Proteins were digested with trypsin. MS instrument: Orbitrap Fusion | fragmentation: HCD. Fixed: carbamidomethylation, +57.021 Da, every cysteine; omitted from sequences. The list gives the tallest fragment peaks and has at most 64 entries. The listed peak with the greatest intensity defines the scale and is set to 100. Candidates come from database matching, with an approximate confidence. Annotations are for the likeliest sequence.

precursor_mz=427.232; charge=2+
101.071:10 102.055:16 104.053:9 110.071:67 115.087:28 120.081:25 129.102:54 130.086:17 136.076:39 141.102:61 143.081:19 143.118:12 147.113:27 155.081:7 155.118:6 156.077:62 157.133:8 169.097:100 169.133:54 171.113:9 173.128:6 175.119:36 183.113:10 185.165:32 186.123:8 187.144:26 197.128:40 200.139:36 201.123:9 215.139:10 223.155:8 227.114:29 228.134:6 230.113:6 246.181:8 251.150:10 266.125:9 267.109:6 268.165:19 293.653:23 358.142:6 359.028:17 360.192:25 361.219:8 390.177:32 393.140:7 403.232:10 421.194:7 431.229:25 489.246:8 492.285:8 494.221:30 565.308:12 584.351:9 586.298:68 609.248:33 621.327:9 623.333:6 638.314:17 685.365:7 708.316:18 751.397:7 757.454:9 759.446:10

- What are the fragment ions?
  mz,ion
110.071,Imm-H
136.076,Imm-Y
141.102,a2
156.077,y1
169.097,b2
227.114,y2
268.165,b3
293.653,y5^2
360.192,PVY internal
390.177,y3
431.229,PVYA internal
489.246,y4
586.298,y5
685.365,y6

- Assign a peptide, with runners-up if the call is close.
  APVPVYAH, probability 0.99

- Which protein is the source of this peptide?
  Glutamate--tRNA ligase (gltX, Q8XBN2), residues 219 to 226.

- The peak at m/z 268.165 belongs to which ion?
  m/z 268.165 = b3; the first 3 residues (APV), charge 1+.

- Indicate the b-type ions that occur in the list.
  b2 and b3.